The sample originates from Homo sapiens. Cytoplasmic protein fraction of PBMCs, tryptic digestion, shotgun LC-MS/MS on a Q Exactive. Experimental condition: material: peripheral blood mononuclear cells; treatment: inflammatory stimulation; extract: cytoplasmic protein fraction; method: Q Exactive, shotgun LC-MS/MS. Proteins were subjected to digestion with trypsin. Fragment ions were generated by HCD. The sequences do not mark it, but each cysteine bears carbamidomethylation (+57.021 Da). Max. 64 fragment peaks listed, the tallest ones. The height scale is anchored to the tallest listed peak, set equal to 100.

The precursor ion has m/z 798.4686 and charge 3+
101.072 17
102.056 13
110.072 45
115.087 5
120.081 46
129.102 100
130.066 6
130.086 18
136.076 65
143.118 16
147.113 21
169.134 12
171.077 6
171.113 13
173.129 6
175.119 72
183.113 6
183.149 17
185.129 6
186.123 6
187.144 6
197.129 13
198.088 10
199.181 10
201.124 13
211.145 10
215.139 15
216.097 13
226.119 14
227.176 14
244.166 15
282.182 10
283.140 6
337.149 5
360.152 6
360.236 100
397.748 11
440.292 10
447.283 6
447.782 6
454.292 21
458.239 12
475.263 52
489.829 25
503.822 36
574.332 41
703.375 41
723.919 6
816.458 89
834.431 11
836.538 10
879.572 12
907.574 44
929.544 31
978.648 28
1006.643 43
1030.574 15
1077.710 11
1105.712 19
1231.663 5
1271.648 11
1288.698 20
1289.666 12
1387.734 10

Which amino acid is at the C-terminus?
That is arginine (R).

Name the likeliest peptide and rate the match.
IKDRLPLAVVGSNTIIEVN[Deamidated]GKR
Conf.: 98%

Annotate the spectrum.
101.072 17 unknown
102.056 13 imm. E
110.072 45 unknown
115.087 5 unknown
120.081 46 unknown
129.102 100 unknown
130.066 6 unknown
130.086 18 unknown
136.076 65 unknown
143.118 16 int. AV-CO
147.113 21 unknown
169.134 12 unknown
171.077 6 unknown
171.113 13 int. AV
173.129 6 unknown
175.119 72 y1
183.113 6 unknown
183.149 17 int. LP-CO
185.129 6 int. LA
186.123 6 int. GK
187.144 6 int. TI-CO
197.129 13 int. TI-H2O
198.088 10 int. NT-H2O
199.181 10 int. II-CO
201.124 13 unknown
211.145 10 int. LP
215.139 15 int. TI
216.097 13 int. NT
226.119 14 unknown
227.176 14 int. II
244.166 15 unknown
282.182 10 int. PLA
283.140 6 unknown
337.149 5 unknown
360.152 6 int. GSNT
360.236 100 y3
397.748 11 unknown
440.292 10 unknown
447.283 6 unknown
447.782 6 unknown
454.292 21 b8++
458.239 12 y4-NH3
475.263 52 y4
489.829 25 unknown
503.822 36 b9++
574.332 41 y5
703.375 41 y6
723.919 6 b14-H2O++
816.458 89 y7
834.431 11 unknown
836.538 10 b7
879.572 12 unknown
907.574 44 b8
929.544 31 y8
978.648 28 a9
1006.643 43 b9
1030.574 15 unknown
1077.710 11 a10
1105.712 19 b10
1231.663 5 y11
1271.648 11 unknown
1288.698 20 y12
1289.666 12 unknown
1387.734 10 unknown

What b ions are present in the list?
b7, b8, b9 and b10.

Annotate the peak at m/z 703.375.
The identity of the m/z 703.375 peak is y6: the last 6 residues (EVNGKR), charge 1+.